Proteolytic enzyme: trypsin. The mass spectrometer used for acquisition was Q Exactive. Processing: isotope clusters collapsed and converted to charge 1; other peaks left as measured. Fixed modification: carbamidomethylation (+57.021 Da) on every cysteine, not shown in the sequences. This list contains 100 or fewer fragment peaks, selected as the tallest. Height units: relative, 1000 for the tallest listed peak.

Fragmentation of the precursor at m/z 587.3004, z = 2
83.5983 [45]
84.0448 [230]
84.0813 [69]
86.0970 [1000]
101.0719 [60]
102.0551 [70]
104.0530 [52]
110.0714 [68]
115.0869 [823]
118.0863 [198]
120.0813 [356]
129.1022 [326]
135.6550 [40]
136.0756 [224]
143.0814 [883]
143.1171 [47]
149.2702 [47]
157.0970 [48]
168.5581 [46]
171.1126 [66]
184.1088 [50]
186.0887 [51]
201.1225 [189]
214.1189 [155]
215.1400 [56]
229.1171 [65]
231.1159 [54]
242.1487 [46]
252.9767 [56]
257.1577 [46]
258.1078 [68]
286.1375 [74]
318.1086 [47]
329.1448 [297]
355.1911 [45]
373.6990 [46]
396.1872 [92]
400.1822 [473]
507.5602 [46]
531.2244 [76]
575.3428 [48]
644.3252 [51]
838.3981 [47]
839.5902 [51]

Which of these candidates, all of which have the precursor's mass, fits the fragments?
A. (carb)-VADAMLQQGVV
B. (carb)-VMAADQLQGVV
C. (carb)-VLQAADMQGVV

A: (carb)-VADAMLQQGVV.

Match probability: 0.90
Fragment ions: 84.0448 -> imm. Q-NH3, 86.0970 -> imm. L/I, 101.0719 -> imm. Q, 104.0530 -> imm. M, 115.0869 -> a1, 118.0863 -> y1, 129.1022 -> GV-CO internal, 143.0814 -> b1, 157.0970 -> GV internal, 186.0887 -> QG internal, 214.1189 -> b2, 242.1487 -> LQ internal, 258.1078 -> ADA internal, 329.1448 -> b3, 400.1822 -> b4, 531.2244 -> b5